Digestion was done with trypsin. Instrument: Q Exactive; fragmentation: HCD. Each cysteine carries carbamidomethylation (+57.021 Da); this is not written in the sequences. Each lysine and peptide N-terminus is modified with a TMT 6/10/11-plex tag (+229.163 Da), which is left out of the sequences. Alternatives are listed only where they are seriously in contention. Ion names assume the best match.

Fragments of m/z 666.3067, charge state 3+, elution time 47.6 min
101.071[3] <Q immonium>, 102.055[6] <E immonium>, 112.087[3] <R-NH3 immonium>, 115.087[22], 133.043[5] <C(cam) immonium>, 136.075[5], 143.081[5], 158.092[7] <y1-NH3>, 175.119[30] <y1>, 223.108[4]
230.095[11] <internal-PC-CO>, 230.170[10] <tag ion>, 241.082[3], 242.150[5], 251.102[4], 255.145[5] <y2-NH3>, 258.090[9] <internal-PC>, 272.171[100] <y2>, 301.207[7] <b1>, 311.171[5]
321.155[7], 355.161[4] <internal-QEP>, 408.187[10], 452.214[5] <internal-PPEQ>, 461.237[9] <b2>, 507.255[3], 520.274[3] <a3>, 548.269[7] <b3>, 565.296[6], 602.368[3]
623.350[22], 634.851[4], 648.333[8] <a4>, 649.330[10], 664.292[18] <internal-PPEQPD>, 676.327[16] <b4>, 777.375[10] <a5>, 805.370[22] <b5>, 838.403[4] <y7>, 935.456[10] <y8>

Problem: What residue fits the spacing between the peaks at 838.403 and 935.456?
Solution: The gap comes to 97.053. The residue that fits is proline (P), residue mass 97.053.

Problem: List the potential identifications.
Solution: ACSQEPCPPEQPDPR
Conf.: 99%

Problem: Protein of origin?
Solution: ADAMTS-like protein 4 (Adamtsl4, Q80T21), residues 337 to 351.

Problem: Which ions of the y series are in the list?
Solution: y1, y2, y7 and y8.

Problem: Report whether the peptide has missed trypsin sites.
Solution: The peptide contains none.